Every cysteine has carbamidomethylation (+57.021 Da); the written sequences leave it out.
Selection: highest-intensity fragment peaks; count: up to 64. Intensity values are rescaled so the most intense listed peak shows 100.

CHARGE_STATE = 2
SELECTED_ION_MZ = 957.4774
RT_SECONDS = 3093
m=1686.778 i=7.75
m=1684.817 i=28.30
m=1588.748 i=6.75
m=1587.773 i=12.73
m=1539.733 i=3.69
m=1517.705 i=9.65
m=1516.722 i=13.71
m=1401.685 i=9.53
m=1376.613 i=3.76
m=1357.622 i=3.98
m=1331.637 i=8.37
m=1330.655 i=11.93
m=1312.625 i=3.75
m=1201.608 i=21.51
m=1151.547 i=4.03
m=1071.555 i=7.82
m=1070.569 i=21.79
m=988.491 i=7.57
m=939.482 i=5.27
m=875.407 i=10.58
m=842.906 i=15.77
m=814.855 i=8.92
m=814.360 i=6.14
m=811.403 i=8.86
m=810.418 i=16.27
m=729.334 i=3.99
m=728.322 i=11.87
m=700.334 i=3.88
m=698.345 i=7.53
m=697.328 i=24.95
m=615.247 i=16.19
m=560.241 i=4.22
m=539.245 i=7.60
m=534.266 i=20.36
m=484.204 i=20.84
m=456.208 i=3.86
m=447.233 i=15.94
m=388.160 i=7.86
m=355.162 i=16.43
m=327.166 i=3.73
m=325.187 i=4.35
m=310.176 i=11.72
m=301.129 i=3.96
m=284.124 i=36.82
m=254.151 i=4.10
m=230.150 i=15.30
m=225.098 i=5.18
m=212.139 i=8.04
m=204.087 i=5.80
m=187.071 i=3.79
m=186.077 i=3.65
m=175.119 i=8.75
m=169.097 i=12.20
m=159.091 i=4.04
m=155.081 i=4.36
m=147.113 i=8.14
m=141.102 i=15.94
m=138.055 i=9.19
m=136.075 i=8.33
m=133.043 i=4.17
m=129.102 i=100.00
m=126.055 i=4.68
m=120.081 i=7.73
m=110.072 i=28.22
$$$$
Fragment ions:
147.113 → y1 +K
310.176 → y2 +Y
447.233 → y3 +H
534.266 → y4 +S
697.328 → y5 +Y
810.418 → y6 +I
1070.569 → y8 +LF
1201.608 → y9 +M
1330.655 → y10 +E
1401.685 → y11 +A
1516.722 → y12 +D
1587.773 → y13 +A
1684.817 → y14 +P
842.906 → y14²⁺
230.150 → b2 +TK
129.102 → y1-H2O
939.482 → y7-H2O
1312.625 → y10-H2O
212.139 → b2-H2O
875.407 → b15-H2O²⁺
141.102 → int(PA-CO)
169.097 → int(PA)
187.071 → int(AD)
225.098 → int(SH)
284.124 → int(PAD)
301.129 → int(HY)
355.162 → int(PADA)
388.160 → int(YSH)
484.204 → int(PADAE)
615.247 → int(PADAEM)
110.072 → Imm-H
120.081 → Imm-F
136.075 → Imm-Y
Putative peptide: TKPADAEMLFIYSHYK (99%)
Elemental formula: C89H132N20O25S
Calculated monoisotopic mass: 1912.9393 Da
Error: +0.5 ppm
Matched intensity: 75%
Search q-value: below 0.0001
Source protein: Acyl-CoA-binding protein (DBI, Q8WN94)
Neutral mass: 1912.940 Da
Residues the ladder does not order: T1-K2, L9-F10

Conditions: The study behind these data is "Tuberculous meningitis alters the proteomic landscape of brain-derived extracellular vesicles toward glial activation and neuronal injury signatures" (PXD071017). The sample was sourced from Oryctolagus cuniculus. Sample details: material: brain-derived extracellular vesicles. Digest: trypsin. The mass spectrometer used for acquisition was Orbitrap Exploris 240.